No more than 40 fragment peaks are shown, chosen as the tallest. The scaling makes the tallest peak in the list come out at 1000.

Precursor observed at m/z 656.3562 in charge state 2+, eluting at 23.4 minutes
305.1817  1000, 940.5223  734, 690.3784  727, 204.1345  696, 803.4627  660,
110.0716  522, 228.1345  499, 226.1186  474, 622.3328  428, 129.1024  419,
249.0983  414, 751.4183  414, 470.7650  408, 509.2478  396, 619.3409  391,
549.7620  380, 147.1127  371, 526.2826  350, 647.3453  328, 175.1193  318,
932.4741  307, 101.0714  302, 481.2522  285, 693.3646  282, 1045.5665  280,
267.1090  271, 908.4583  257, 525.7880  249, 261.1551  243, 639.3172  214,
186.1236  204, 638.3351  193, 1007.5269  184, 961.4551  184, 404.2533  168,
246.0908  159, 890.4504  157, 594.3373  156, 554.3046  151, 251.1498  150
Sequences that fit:
1) GSVQHLASQVTGK | secure, 99%
PTMs: none
Elemental formula: C55H94N18O19
Monoisotopic mass: 1310.6943 Da
Cleavages seen: 8 of 12
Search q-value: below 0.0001
Measured neutral mass: 1310.698 Da
Residues whose order the peaks leave open: G1-Q4, S8-Q9
What each peak is: 305.18 y3+; 940.52 y9+; 690.38 y7+; 204.13 y2+; 803.46 y8+; 110.07 imm H; 228.13 internal-VQ; 226.12 b3-H2O+; 622.33 b6+; 129.10 y1-H2O+; 470.77 y9++; 509.25 b5+; 619.34 y6+; 147.11 y1+; 526.28 y10-NH3++; 647.35 parent-H2O++; 101.07 imm Q; 481.25 a5+; 693.36 b7+; 908.46 b9+; 525.79 y10-H2O++; 186.12 y2-H2O+; 1007.53 b10+; 404.25 y4+; 890.45 b9-H2O+; 594.34 a6+; 251.15 internal-HL

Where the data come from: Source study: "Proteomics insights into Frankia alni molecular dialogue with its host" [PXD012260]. Organism: Frankia alni ACN14a. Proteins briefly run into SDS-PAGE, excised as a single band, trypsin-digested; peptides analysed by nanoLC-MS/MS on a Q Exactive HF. Sample conditions: strain: ACN14a. Protease: trypsin.